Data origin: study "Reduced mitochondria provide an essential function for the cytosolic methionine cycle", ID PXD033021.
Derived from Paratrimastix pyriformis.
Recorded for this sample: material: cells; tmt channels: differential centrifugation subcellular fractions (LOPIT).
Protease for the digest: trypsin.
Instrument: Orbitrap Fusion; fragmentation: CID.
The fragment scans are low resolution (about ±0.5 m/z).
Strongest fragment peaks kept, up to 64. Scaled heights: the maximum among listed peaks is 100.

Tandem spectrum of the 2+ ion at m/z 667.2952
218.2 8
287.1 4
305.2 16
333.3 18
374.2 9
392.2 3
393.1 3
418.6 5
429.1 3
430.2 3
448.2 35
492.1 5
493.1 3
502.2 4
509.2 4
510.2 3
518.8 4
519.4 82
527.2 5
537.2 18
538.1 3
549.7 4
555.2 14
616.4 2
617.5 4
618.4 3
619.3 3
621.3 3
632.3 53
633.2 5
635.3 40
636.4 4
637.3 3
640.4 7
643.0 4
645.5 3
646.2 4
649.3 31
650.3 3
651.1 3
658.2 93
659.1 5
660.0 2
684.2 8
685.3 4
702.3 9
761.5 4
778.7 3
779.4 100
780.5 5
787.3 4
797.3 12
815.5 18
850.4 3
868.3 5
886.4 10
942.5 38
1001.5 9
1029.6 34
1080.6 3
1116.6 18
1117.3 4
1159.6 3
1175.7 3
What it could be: {"C(+57.02)GSSYFLADSAR": 0.99}
Monoisotopic mass: 1332.5769 Da; Precursor error: -0.8 ppm; Backbone bonds with an ion: 9 of 11; Neutral mass: 1332.576 Da; Order taken from the database: C1-G2, S10-A11
Interpreted peaks: {"333.3": "y3+", "448.2": "y4+", "519.4": "y5+", "632.3": "y6+", "779.4": "y7+", "942.5": "y8+", "1029.6": "y9+", "1116.6": "y10+", "218.2": "b2+", "305.2": "b3+", "392.2": "b4+", "555.2": "b5+", "702.3": "b6+", "815.5": "b7+", "886.4": "b8+", "1001.5": "b9+", "1159.6": "b11+", "761.5": "y7-H2O+", "287.1": "b3-H2O+", "374.2": "b4-H2O+", "537.2": "b5-H2O+", "797.3": "b7-H2O+", "527.2": "a5+", "658.2": "precursor-H2O++", "538.1": "b5-H2O+ isotope", "633.2": "y6+ isotope", "780.5": "y7+ isotope"}